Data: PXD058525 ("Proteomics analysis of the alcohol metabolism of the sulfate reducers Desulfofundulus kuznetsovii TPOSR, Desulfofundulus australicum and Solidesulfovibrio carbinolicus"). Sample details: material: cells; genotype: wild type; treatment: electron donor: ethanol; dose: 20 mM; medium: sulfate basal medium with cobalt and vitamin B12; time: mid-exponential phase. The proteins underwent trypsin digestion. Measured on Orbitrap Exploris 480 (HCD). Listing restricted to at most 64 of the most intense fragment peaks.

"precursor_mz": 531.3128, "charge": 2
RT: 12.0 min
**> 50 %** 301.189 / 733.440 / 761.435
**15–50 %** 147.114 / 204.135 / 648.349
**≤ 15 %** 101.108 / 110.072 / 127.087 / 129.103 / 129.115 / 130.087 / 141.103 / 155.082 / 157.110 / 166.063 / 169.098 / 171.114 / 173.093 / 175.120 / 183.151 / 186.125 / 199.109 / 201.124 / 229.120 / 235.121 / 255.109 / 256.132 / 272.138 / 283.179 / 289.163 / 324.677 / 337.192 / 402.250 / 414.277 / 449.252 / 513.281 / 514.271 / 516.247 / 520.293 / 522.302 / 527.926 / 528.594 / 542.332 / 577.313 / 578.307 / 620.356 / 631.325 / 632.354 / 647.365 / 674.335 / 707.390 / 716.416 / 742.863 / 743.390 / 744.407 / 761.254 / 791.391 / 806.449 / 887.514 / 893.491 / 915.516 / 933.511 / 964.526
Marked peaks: {"761.44": "b7", "301.19": "y3", "733.44": "a7", "648.35": "b6", "204.14": "y2", "147.11": "y1", "620.36": "a6", "129.10": "y1-H2O", "915.52": "b9", "283.18": "y3-H2O", "130.09": "y1-NH3", "577.31": "b5", "155.08": "internal PG", "414.28": "y4", "744.41": "b7-NH3", "186.13": "y2-H2O", "522.30": "precursor-H2O²⁺", "887.51": "y9-H2O", "631.33": "b6-NH3", "289.16": "b5²⁺", "324.68": "b6²⁺", "127.09": "internal PG-CO", "542.33": "y6", "520.29": "b4", "129.12": "a1", "101.11": "Imm-K", "449.25": "b9-H2O²⁺"}
Interpretation: RTYVGALPGK
Assignment confidence: 99%
Mods: none | Formula: C48H80N14O13 | Mass error: +7.6 ppm | Intensity explained: 82% | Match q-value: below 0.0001 | Precursor neutral mass: 1060.611 Da | Residues the ladder does not order: R1-V4